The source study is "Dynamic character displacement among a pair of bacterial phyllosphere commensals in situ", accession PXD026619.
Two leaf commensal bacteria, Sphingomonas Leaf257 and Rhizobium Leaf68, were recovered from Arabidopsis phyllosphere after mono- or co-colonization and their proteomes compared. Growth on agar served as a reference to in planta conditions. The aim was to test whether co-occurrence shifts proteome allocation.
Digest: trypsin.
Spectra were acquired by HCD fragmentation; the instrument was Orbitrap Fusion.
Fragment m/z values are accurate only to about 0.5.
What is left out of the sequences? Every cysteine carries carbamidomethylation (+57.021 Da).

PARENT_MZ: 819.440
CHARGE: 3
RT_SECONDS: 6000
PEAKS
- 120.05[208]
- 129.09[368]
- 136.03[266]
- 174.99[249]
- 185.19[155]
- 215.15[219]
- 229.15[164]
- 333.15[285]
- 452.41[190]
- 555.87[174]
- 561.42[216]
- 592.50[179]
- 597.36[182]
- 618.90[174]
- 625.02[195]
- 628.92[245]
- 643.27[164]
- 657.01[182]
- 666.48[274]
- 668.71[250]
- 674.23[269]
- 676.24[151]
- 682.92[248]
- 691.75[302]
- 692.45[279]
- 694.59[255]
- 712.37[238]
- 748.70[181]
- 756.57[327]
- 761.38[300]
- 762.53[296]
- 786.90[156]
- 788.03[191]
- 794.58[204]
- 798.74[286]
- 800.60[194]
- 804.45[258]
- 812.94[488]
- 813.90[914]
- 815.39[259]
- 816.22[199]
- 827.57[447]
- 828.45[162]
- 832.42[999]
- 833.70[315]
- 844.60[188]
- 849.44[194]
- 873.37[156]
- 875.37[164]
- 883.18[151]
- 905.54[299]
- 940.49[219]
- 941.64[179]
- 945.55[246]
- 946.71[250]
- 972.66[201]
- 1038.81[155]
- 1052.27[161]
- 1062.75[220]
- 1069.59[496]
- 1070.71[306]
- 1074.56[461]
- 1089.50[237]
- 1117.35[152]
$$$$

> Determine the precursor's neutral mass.
2455.298 Da; that is (m/z − 1.00728) times 3.

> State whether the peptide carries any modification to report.
No modifications to list.

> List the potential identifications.
VRDLLDDLEGKQEIASLLDSAR
Assignment confidence: secure

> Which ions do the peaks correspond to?
ion	m/z
y1	174.99
y3	333.15
y6	674.23
y7	761.38
y8	832.42
y9	945.55
y10	1074.56
y13++	694.59
b2++	129.09
b5	597.36
b6	712.37
b7	827.57
b8	940.49
b9	1069.59
b12++	691.75
b13++	756.57
b14++	812.94
b19++	1062.75
y2-NH3	229.15
y12-H2O++	657.01
b11-H2O++	618.90
b12-H2O++	682.92
y15++ or y8-NH3	815.39
b7 isotope	828.45
b9 isotope	1070.71

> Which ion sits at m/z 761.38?
The annotation at m/z 761.38 is y7, which stands for the last 7 residues (SLLDSAR), charge 1+.